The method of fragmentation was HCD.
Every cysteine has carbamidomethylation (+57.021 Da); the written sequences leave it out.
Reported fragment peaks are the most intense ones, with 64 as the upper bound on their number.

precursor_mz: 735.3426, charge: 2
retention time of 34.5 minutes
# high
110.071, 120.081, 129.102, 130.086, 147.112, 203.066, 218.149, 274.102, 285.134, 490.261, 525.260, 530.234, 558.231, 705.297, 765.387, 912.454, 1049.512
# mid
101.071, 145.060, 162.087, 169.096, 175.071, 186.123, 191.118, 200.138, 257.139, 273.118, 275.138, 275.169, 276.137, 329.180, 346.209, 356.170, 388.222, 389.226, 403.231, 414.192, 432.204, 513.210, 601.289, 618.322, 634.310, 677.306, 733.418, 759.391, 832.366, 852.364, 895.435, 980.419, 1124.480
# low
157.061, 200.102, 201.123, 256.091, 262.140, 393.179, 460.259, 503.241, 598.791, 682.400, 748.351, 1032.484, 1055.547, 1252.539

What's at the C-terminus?
K, lysine.

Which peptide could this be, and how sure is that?
SDAFHFFQSGQAK (confidence 0.99)

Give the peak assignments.
y1 at 147.112 | y2 at 218.149 | y3 at 346.209 | y4 at 403.231 | y5 at 490.261 | y6 at 618.322 | y7 at 765.387 | y8 at 912.454 | y9 at 1049.512 | y9^2+ at 525.260 | y10^2+ at 598.791 | y11^2+ at 634.310 | b2 at 203.066 | b3 at 274.102 | b5 at 558.231 | b6 at 705.297 | b7 at 852.364 | b8 at 980.419 | b10 at 1124.480 | b11 at 1252.539 | y1-18 at 129.102 | y1-17 at 130.086 | y2-18 at 200.138 | y2-17 at 201.123 | y3-17 at 329.180 | y6-17 at 601.289 | y8-17 at 895.435 | y9-17 at 1032.484 | b3-18 at 256.091 | a2 at 175.071 | a5 at 530.234 | a6 at 677.306 | internal SG at 145.060 | internal QA at 200.102 | internal FH-28 at 257.139 | internal QSG at 273.118 | internal FH at 285.134 | internal AFH at 356.170 | internal FHF at 432.204 | internal AFHF at 503.241 | imm(Q) at 101.071 | imm(H) at 110.071 | imm(F) at 120.081

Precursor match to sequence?
Using the theoretical m/z of 735.3440, one obtains an error of -2.0 ppm.

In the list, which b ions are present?
b2, b3, b5, b6, b7, b8, b10 and b11.